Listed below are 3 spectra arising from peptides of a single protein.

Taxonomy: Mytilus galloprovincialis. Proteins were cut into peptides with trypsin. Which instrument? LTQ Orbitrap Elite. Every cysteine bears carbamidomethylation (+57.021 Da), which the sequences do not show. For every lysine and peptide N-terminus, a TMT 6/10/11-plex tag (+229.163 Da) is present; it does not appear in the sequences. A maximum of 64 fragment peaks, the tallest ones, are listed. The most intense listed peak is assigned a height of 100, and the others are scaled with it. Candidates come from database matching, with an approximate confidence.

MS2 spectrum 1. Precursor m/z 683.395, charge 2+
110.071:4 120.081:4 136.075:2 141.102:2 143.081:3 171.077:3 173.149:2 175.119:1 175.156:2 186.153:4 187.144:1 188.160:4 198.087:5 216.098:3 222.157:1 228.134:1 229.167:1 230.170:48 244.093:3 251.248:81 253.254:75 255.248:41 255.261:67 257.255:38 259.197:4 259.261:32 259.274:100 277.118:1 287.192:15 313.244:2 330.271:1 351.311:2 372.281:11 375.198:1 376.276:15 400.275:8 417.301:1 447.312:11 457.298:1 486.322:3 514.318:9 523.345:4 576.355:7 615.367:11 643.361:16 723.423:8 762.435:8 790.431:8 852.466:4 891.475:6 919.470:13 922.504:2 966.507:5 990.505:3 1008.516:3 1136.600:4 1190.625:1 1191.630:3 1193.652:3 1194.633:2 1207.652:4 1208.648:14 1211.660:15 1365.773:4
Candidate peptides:
1) GLNEFEAK (prob. 99%)
Labelled peaks: y1 +K at 376.28, y2 +A at 447.31, y3 +E at 576.36, y4 +F at 723.42, y5 +E at 852.47, y6 +N at 966.51, b1 +G at 287.19, b2 +L at 400.28, b3 +N at 514.32, b4 +E at 643.36, b5 +F at 790.43, b6 +E at 919.47, b7 +A at 990.51, a1 at 259.20, a2 at 372.28, a3 at 486.32, a4 at 615.37, a5 at 762.44, a6 at 891.48, p at 1365.77, F immonium at 120.08, cleaved tag at 230.17

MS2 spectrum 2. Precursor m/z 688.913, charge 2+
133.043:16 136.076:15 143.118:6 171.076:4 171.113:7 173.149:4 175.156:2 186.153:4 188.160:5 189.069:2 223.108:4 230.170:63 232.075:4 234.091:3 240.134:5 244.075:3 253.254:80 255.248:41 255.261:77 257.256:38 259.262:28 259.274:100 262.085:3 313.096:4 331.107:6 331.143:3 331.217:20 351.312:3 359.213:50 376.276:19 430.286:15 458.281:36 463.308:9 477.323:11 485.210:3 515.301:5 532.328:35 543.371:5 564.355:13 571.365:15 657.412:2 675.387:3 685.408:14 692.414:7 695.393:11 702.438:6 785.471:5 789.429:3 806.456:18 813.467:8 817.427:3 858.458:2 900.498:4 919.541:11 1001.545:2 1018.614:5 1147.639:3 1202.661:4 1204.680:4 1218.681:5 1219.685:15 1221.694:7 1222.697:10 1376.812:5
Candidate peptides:
1) EVINQSTK (prob. 99%)
Labelled peaks: y1 +K at 376.28, y2 +T at 477.32, y3 +S at 564.36, y4 +Q at 692.41, y5 +N at 806.46, y6 +I at 919.54, y7 +V at 1018.61, b1 +E at 359.21, b2 +V at 458.28, b3 +I at 571.37, b4 +N at 685.41, b5 +Q at 813.47, b6 +S at 900.50, b7 +T at 1001.55, y4-NH3 at 675.39, y5-NH3 at 789.43, a1 at 331.22, a2 at 430.29, a3 at 543.37, a4 at 657.41, a5 at 785.47, p at 1376.81, cleaved tag at 230.17

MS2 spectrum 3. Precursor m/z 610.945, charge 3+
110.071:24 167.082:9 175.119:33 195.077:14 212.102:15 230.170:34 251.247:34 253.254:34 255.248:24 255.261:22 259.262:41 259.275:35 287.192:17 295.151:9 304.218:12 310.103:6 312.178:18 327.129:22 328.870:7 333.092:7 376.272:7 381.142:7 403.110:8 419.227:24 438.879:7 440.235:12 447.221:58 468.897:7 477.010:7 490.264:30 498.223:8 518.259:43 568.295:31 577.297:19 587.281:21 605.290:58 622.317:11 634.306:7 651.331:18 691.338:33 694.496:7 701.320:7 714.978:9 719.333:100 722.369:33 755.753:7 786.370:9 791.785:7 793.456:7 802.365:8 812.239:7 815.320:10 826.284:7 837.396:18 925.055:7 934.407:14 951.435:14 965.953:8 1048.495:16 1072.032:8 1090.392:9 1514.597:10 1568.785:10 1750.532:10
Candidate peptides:
1) GCASNPNDAM(ox)QQHR (prob. 99%)
Labelled peaks: y1 +R at 175.12, y2 +H at 312.18, y3 +Q at 440.24, y4 +Q at 568.30, y6 +AM(ox) at 786.37, b1 +G at 287.19, b2 +C at 447.22, b3 +A at 518.26, b4 +S at 605.29, b5 +N at 719.33, y2-NH3 at 295.15, y5-CH4SO at 651.33, y6-CH4SO at 722.37, y7-CH4SO at 837.40, y8-CH4SO at 951.44, y9-CH4SO at 1048.50, b4-H2O at 587.28, b5-H2O at 701.32, a2 at 419.23, a3 at 490.26, a4 at 577.30, a5 at 691.34, internal NP at 212.10, internal PND at 327.13, H immonium at 110.07, cleaved tag at 230.17

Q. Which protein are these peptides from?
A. Talin (MGAL_10B081162, A0A8B6F0P5).